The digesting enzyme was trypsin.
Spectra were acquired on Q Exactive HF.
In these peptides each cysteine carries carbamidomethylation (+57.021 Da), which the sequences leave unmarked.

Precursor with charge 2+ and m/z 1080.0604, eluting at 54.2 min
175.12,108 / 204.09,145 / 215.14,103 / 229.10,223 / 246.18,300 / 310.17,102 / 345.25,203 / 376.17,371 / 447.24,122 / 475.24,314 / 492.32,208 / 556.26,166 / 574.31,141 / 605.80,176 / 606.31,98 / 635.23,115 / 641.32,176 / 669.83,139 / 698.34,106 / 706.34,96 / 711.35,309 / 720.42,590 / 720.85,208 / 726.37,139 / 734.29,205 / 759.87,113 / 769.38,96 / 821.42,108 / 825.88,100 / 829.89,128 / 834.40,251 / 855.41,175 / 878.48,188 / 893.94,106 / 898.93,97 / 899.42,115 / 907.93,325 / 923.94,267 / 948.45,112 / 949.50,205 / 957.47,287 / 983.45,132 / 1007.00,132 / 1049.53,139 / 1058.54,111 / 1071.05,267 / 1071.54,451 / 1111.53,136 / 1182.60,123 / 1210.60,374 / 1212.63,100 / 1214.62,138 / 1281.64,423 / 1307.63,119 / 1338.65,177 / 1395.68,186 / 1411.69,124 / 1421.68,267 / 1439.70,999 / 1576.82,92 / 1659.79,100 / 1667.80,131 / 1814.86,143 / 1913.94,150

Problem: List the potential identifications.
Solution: RGHVFEEQQVAGTPMFVVK
Conf.: 99%
Runners-up: none in contention

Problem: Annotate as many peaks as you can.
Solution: {"246.18": "y(2) +VK", "345.25": "y(3) +V", "492.32": "y(4) +F", "720.42": "y(6) +PM", "878.48": "y(8) +GT", "726.37": "b(6)", "855.41": "b(7) +E", "1111.53": "b(9) +QQ", "556.26": "b(9)++", "1210.60": "b(10) +V", "605.80": "b(10)++", "1281.64": "b(11) +A", "641.32": "b(11)++", "1338.65": "b(12) +G", "669.83": "b(12)++", "1439.70": "b(13) +T", "1667.80": "b(15) +PM", "834.40": "b(15)++", "1814.86": "b(16) +F", "907.93": "b(16)++", "1913.94": "b(17) +V", "957.47": "b(17)++", "1007.00": "b(18)++ +V", "1421.68": "b(13)-H2O", "711.35": "b(13)-H2O++", "759.87": "b(14)-H2O++", "825.88": "b(15)-NH3++", "898.93": "b(16)-H2O++", "899.42": "b(16)-NH3++", "1182.60": "a(10)", "1071.05": "p-H2O++", "1071.54": "p-NH3++", "229.10": "internal PM", "376.17": "internal PMF", "475.24": "internal PMFV", "574.31": "internal PMFVV"}

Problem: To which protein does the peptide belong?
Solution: Tr-type G domain-containing protein (A0A7M7G7I0), residues 753 to 771.

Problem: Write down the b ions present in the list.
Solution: b6, b7, b9, b10, b11, b12, b13, b15, b16, b17 and b18.

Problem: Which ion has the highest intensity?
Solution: Ion: b(13). m/z: 1439.70. Corresponds to the first 13 residues (RGHVFEEQQVAGT), charge 1+.

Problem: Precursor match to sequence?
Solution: Compared with the calculated m/z (1080.0569), the error amounts to +3.2 ppm.